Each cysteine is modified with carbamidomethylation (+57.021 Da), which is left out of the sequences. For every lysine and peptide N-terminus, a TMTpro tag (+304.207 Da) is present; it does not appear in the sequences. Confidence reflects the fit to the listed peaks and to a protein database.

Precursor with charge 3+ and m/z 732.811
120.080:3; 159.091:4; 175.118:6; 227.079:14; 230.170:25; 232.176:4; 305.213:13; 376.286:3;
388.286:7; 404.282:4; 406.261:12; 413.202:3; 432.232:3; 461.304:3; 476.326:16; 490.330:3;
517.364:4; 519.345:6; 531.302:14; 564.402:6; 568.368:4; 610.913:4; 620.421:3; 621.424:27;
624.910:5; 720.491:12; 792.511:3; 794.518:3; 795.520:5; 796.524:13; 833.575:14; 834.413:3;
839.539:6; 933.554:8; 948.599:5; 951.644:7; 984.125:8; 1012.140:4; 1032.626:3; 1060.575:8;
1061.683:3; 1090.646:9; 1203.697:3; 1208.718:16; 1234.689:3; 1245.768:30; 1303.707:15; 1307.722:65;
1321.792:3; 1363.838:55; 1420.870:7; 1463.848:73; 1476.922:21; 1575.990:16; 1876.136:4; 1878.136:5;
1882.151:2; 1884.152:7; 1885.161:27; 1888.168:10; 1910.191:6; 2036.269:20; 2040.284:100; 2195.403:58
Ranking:
- TIKPSLDLVGKI - 0.80
- TLKPSLDLVGKI - 0.15
Neutral mass: 2195.411 Da
Fragment assignments (best match): tag ion (305.21); b1+ (406.26); int(PSLD) (413.20); b3++ (476.33); b2+ (519.35); y2+ (564.40); b5++ (568.37); y3+ (621.42); b6++ (624.91); y4+ (720.49); y5+ (833.58); y10++ (839.54); y6+ (948.60); b3+ (951.64); y7+ (1061.68); y9+ (1245.77); b7+ (1363.84); b8+ (1476.92); b9+ (1575.99)

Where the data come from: The protease here was trypsin. Measured on Orbitrap Exploris 480. The peak lists were processed by MaxQuant, which moves fragments of known charge to their 1+ m/z.